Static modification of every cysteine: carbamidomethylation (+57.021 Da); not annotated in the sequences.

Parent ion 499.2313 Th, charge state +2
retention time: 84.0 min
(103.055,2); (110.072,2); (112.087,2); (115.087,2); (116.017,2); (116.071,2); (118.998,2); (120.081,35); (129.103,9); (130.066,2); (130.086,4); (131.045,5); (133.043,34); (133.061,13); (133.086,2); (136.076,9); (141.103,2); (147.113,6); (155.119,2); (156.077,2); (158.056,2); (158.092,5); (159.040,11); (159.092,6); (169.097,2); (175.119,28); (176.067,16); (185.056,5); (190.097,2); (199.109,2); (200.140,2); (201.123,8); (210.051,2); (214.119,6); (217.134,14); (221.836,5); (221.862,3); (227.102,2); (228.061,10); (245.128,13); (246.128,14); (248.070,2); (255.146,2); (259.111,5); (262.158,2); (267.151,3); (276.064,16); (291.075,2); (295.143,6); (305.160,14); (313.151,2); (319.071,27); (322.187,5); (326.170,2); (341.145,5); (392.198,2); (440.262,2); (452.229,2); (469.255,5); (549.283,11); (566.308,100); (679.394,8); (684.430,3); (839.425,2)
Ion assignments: 175.119 y1, 322.187 y2, 469.255 y3, 566.308 y4, 679.394 y5, 839.425 y6, 159.040 b1, 319.071 b2, 158.092 y1-NH3, 305.160 y2-NH3, 452.229 y3-NH3, 549.283 y4-NH3, 131.045 a1, 291.075 a2, 217.134 int(PF-CO), 245.128 int(PF), 267.151 int(FF-CO), 295.143 int(FF), 392.198 int(PFF), 112.087 imm. R-NH3, 120.081 imm. F, 133.043 imm. C(cam)
Shortlist:
1) (+43.01)-DCIPFFR - 0.99
Molecular formula: C45H64N12O12S
Precursor mass error: -0.7 ppm
Explained intensity: 64%
Bonds covered: 6 of 6
Precursor neutral mass: 996.448 Da
Stretches of unproven order: none

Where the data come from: Biological source: Homo sapiens. Sample details: material: colon tissue; method: LC-MS/MS, Q Exactive HF. Protein cleavage by trypsin. Acquired with HCD fragmentation.